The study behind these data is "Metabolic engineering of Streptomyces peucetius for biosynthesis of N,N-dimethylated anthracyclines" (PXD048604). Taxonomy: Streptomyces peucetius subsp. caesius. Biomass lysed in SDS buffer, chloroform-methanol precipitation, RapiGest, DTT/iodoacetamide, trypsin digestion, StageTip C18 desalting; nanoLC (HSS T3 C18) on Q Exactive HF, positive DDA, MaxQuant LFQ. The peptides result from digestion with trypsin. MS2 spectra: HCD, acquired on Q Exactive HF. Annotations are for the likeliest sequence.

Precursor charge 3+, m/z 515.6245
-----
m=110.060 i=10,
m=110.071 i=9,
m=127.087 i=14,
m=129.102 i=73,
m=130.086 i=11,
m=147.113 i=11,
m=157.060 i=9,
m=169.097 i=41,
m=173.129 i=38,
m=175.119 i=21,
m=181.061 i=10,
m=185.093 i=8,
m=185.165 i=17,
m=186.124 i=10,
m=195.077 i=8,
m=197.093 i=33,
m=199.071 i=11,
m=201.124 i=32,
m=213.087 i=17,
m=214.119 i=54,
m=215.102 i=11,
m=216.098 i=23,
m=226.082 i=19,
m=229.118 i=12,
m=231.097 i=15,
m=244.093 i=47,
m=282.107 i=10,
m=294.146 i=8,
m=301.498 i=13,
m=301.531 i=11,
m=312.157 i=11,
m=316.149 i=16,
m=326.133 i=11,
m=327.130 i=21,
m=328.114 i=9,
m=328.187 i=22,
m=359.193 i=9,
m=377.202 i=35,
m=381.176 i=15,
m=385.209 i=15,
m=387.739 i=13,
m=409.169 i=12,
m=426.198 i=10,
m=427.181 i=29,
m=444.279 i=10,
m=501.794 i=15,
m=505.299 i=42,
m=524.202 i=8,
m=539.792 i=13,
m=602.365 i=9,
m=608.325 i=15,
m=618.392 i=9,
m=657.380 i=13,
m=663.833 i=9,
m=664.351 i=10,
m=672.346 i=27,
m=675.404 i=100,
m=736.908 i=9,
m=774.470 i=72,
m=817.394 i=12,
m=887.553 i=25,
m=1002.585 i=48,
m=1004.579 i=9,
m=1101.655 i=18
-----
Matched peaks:
y1: 147.113
y3: 377.202
y4: 505.299
y5: 618.392
y6: 675.404
y7: 774.470
y7^2: 387.739
y8: 887.553
y8^2: 444.279
y9: 1002.585
y9^2: 501.794
y10: 1101.655
b2: 214.119
y1-H2O: 129.102
y1-NH3: 130.086
y3-H2O: 359.193
b2-NH3: 197.093
b3-NH3: 326.133
b4-H2O: 426.198
b4-NH3: 427.181
a2: 186.124
int(TV-CO): 173.129
int(TV): 201.124
int(ET-H2O): 213.087
int(VD): 215.102
int(NE-CO): 216.098
int(NE-H2O): 226.082
int(DI): 229.118
int(ET): 231.097
int(NE): 244.093
int(TVD): 316.149
int(VDI): 328.187
int(DIVG): 385.209
Candidate: VNETVDIVGIKTEK (confident)
Molecular formula: C67H117N17O24; Calculated monoisotopic mass: 1543.8457 Da; Error: +3.8 ppm; Intensity explained: 69%; Bonds covered: 10 of 13; From protein: Elongation factor Tu (tuf, A0ABY6ICY7); Location: 241-254